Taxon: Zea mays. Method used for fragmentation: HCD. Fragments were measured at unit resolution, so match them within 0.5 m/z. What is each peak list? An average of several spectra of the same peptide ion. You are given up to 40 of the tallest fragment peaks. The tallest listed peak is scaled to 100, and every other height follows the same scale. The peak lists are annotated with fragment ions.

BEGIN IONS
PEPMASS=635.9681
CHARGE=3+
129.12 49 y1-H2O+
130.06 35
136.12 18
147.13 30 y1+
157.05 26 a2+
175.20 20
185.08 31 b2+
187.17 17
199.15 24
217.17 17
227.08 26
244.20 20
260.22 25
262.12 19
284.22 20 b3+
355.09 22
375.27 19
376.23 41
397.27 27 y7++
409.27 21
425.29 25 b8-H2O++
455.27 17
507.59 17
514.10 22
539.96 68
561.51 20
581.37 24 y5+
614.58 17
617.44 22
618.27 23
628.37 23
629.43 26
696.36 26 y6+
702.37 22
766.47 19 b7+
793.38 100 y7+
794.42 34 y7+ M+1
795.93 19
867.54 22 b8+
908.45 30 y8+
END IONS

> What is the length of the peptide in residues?
17 residues in total.

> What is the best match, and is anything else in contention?
  SPVKPEQTMDPDSEFAK (confidence 99%)

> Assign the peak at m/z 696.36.
mz=696.36; ion=y6+; description=the last 6 residues (DSEFAK), charge 1+